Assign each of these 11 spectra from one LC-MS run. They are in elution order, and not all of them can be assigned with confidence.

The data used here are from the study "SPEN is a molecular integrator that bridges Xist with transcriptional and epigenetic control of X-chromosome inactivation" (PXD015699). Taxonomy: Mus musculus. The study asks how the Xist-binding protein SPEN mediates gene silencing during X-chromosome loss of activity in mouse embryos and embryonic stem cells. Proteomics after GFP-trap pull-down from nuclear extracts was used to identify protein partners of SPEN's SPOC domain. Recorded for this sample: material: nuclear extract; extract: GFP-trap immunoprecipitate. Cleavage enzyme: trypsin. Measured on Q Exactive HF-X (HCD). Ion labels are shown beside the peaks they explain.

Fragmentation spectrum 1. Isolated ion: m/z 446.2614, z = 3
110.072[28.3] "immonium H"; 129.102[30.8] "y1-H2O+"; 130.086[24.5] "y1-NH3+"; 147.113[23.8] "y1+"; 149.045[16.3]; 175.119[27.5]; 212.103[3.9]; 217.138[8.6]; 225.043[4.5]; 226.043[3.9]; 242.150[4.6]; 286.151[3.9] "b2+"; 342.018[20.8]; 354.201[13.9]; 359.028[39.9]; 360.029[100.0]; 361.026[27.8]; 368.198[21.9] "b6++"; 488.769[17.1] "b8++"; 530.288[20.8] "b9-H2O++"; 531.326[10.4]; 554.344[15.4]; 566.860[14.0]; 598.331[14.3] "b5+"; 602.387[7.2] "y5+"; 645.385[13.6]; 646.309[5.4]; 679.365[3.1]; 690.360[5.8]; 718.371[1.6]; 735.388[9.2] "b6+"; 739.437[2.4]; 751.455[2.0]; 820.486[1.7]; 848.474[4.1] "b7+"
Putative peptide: RELQAHIQTLK
Confidence: 0.99
Chemical formula: C58H101N19O17
Theoretical neutral mass: 1335.7623 Da
Protein match: OTU domain-containing protein 6A (Otud6a, Q6IE21)
Location: 20-30
Species: Mus musculus

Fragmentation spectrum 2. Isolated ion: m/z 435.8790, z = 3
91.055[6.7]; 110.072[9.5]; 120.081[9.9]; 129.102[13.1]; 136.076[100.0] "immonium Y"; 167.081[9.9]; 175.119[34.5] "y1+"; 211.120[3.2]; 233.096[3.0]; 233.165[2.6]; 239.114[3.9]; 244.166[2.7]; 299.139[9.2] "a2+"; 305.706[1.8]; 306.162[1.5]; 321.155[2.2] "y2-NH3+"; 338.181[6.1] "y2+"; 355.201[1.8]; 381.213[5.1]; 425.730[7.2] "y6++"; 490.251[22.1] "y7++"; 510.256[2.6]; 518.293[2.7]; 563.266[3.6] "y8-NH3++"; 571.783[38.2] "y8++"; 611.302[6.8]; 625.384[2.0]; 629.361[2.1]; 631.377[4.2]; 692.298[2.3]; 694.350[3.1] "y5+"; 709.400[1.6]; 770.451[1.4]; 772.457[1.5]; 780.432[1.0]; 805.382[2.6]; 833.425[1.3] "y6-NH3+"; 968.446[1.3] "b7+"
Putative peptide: YYERNELYR
Confidence: 0.99
Chemical formula: C59H84N16O18
Theoretical neutral mass: 1304.6149 Da
Protein match: RNA-binding protein 27 (Rbm27, Q5SFM8)
Location: 149-157
Species: Mus musculus

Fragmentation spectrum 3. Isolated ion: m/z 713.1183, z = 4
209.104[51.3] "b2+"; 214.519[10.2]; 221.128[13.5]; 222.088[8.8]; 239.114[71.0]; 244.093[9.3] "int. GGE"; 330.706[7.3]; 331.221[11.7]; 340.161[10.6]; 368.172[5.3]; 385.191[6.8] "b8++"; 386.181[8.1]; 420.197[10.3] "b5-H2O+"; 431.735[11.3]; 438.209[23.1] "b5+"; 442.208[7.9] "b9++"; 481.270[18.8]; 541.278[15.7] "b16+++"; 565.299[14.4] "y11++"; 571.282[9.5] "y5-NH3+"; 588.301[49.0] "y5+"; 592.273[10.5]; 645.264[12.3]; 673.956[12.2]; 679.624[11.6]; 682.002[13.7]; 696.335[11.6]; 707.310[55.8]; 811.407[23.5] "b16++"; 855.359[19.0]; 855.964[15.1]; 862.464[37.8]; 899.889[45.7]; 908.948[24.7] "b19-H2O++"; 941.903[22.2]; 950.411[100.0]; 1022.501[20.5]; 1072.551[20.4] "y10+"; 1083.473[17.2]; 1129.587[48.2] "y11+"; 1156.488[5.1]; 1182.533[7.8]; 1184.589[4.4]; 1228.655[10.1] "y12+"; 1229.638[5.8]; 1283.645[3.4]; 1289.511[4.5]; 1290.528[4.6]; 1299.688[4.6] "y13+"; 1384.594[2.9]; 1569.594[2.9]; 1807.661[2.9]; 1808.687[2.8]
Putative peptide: HAASAPPHNKEPLAEAVGGEGKLPSQEK
Confidence: 0.90
Chemical formula: C123H197N37O41
Theoretical neutral mass: 2848.4468 Da
Protein match: PHD finger protein 3 (Phf3, B2RQG2)
Location: 1663-1690
Species: Mus musculus

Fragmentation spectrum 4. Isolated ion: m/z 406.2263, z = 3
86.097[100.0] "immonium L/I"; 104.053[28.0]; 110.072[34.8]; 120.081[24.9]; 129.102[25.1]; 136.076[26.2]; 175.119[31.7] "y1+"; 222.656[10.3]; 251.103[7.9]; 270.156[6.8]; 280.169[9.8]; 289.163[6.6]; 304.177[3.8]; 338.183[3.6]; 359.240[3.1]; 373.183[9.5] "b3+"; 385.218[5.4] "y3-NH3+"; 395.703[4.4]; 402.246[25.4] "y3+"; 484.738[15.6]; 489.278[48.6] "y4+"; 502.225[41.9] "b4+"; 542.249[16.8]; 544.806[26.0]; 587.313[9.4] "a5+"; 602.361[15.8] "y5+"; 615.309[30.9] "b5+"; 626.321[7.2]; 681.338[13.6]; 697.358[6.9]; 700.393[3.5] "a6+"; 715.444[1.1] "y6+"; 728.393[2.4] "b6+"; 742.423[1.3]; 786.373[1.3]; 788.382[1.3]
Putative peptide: RSEELLSQVR
Confidence: 0.99
Chemical formula: C50H89N17O18
Theoretical neutral mass: 1215.6571 Da
Protein match: Centrosomal protein of 55 kDa (Cep55, Q8BT07)
Location: 323-332
Species: Mus musculus

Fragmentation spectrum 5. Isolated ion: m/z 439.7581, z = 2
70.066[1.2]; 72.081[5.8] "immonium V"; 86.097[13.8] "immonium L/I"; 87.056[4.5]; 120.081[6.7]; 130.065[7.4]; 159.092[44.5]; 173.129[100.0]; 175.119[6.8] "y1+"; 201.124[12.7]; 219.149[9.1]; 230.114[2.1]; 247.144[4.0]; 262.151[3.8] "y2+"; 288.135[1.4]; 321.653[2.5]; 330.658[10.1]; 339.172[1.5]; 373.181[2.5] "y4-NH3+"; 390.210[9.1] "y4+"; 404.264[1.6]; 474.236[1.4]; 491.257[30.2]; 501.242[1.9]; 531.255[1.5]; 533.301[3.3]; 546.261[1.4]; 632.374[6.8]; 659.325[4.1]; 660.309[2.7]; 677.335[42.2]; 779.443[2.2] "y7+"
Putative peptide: VYLLAGSR
Confidence: 0.90
Chemical formula: C40H67N11O11
Theoretical neutral mass: 877.5022 Da
Protein match: Olfactomedin-like 1 (Olfml1, Q8BSH2)
Location: 175-182
Species: Mus musculus

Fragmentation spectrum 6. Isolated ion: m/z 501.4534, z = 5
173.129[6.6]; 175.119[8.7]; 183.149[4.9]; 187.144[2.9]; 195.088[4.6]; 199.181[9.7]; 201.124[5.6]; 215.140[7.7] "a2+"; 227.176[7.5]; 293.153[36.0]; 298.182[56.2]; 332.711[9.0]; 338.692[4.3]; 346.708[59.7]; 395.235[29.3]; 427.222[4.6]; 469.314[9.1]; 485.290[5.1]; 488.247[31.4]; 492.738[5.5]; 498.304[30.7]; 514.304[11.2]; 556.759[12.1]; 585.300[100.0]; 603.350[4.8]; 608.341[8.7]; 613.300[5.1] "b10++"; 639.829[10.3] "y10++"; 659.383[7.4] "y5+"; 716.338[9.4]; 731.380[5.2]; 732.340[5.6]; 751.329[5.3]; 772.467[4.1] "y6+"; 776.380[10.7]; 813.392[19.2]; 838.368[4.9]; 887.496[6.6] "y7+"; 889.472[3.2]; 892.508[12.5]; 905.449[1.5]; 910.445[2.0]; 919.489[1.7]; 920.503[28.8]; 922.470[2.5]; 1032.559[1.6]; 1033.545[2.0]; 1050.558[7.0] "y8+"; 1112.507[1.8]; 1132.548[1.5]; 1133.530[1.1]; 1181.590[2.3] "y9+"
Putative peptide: LEQFRVAHEDPMYDIIRENK
Confidence: 0.90
Chemical formula: C110H171N31O34S
Theoretical neutral mass: 2502.2325 Da
Protein match: Retinitis pigmentosa 9 protein homolog (rp9, P97762)
Location: 122-141
Species: Mus musculus
Probable co-eluting peptide: DIRLPPPMPPSER/3 at m/z 502.27, with 175.119: y1+; 488.247: y4+; 498.304: b4+; 585.300: y5+; 716.338: y6+; 813.392: y7+; 910.445: y8+; 920.503: b8+

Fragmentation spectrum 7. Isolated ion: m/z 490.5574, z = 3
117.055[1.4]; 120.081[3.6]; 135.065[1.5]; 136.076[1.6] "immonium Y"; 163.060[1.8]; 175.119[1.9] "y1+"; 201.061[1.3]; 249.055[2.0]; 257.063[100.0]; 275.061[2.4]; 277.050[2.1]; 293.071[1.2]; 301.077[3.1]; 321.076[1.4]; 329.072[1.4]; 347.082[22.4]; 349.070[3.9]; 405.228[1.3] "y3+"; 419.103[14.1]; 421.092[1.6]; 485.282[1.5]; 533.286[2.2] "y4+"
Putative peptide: AEDYEESLQVMR
Confidence: 0.90
Chemical formula: C61H96N16O24S
Theoretical neutral mass: 1468.6504 Da
Protein match: Kinesin-like protein KIF23 (Kif23, E9Q5G3)
Location: 417-428
Species: Mus musculus

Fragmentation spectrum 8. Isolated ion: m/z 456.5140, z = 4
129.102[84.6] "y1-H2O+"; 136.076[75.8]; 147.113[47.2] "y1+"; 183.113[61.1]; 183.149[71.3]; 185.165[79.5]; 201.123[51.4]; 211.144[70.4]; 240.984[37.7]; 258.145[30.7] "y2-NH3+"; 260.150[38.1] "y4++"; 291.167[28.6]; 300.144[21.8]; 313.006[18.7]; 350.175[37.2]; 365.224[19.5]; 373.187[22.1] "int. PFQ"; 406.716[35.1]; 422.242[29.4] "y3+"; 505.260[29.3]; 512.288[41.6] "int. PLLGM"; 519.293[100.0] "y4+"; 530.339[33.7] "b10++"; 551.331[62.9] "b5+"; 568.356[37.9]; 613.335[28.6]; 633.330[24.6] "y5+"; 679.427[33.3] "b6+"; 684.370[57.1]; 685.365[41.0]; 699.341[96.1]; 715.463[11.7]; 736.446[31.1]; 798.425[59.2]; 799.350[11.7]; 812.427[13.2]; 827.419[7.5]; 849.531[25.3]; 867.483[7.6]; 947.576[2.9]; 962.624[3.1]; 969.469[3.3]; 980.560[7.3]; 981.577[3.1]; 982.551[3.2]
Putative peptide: RSPPIKPLLGMNPFQK
Confidence: 0.90
Chemical formula: C84H139N23O20S
Theoretical neutral mass: 1822.0287 Da
Protein match: E1A-binding protein p400 (Ep400, Q8CHI8)
Location: 2391-2406
Species: Mus musculus

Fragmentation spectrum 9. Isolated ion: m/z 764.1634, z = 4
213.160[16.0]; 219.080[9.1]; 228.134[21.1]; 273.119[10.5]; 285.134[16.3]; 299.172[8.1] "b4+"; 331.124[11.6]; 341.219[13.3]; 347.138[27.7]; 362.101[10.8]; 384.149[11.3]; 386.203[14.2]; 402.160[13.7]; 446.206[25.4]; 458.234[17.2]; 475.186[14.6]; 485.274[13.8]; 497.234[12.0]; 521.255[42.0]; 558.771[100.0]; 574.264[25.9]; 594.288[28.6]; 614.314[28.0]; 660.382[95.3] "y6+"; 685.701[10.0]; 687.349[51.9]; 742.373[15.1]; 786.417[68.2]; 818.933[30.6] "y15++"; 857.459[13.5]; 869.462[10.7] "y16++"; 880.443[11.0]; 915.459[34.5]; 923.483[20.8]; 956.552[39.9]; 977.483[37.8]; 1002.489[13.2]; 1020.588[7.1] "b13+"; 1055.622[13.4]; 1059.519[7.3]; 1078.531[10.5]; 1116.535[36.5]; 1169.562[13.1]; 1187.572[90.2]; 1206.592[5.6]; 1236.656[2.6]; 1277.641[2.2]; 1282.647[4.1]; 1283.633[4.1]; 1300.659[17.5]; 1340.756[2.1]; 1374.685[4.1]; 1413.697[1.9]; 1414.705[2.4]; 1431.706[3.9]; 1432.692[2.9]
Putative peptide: LAGGGVLGPAGLGPAQTPPYRPGPPDPPPPPR
Confidence: 0.60

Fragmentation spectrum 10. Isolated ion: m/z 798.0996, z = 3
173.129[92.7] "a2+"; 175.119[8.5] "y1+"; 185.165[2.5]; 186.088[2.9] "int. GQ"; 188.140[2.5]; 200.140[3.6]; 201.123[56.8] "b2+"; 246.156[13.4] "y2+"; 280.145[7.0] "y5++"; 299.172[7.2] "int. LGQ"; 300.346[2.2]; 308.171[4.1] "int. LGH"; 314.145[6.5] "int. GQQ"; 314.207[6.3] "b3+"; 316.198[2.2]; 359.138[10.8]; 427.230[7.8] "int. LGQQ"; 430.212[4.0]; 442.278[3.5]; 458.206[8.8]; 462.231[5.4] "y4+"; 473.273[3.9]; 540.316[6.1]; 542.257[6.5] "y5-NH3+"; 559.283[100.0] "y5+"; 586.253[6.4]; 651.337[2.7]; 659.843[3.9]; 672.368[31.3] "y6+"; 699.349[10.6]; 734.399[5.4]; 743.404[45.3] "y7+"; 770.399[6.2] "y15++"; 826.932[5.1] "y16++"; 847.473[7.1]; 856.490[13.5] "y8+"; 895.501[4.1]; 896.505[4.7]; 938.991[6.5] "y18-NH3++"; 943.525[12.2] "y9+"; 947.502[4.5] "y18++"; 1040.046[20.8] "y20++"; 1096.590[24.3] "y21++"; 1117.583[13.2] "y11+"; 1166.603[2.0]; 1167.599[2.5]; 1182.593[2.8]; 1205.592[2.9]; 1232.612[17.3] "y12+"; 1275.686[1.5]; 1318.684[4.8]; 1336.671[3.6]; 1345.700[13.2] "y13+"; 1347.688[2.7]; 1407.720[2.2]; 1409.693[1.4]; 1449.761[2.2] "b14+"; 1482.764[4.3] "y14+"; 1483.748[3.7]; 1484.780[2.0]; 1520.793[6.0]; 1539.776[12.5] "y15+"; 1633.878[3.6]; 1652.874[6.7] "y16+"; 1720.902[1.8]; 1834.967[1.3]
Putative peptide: TVLGQQILGHLDSSSLALPSEAR
Confidence: 0.99
Chemical formula: C103H174N30O35
Theoretical neutral mass: 2391.2758 Da
Protein match: Plakophilin-2 (Pkp2, Q9CQ73)
Location: 15-37
Species: Mus musculus

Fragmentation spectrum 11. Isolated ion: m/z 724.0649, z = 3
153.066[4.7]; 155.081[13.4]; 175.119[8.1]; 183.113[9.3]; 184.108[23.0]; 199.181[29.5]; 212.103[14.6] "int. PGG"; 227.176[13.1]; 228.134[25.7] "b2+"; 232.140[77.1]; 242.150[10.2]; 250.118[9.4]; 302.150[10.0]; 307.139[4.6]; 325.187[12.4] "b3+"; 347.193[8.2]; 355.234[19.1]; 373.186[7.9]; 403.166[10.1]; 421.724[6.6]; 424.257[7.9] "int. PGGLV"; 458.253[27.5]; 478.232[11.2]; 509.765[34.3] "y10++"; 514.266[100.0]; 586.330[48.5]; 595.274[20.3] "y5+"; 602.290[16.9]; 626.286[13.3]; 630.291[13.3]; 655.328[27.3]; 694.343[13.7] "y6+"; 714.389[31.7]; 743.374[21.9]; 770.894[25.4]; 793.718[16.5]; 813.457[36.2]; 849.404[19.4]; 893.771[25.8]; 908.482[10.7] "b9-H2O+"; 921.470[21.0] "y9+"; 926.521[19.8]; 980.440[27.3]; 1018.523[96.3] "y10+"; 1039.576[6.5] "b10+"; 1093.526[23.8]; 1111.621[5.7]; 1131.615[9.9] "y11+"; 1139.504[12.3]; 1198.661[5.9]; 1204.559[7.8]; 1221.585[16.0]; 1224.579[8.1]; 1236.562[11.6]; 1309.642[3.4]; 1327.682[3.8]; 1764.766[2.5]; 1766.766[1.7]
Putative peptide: LNPSLSQSVILPGGLVSMETK
Confidence: 0.90
Chemical formula: C95H164N24O31S
Theoretical neutral mass: 2169.1715 Da
Protein match: Transcription factor 20 (Tcf20, Q9EPQ8)
Location: 929-949
Species: Mus musculus